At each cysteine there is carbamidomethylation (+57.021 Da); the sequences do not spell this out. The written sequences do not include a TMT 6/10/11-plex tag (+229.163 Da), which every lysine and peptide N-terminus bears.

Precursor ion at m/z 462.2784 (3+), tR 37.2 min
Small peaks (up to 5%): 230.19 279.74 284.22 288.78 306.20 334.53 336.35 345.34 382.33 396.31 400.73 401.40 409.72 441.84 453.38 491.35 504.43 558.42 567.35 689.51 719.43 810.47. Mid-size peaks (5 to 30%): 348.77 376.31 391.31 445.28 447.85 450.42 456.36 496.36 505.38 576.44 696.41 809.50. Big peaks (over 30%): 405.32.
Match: HEAELLSK (confidence 99%)
Elemental formula: C56[13C]8H107N13[15N]2O18
Intensity explained: 81%
Cleavages seen: 5 of 7
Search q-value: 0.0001
Protein: E1A-binding protein p400 (EP400, Q96L91)
Position in protein: 1425-1432
Organism: Homo sapiens
Measured neutral mass: 1383.813 Da
Residues whose order the peaks leave open: H1-E2, L6-S7
Peak annotations: 376.31 y1+; 576.44 y3+; 288.78 y3++; 689.51 y4+; 345.34 y4++; 496.36 b2+; 567.35 b3+; 284.22 b3++; 696.41 b4+; 348.77 b4++; 809.50 b5+; 405.32 b5++; 505.38 b7++; 558.42 y3-H2O+; 336.35 y4-H2O++; 456.36 precursor-H2O+++; 810.47 b5+ iso1

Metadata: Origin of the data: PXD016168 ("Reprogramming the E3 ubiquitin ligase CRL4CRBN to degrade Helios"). Sampled organism(s): Homo sapiens. Urea lysis, reduction/alkylation, methanol/chloroform precipitation, LysC/trypsin digestion, TMT 11-plex labelling, high-pH reversed-phase fractionation into 24 pooled fractions; nanoLC 190 min gradient on Orbitrap Fusion Lumos. Proteins were digested with trypsin. The spectra come from Orbitrap Fusion Lumos, and fragmentation was by CID. MS2 resolution: low (0.5 m/z tolerance).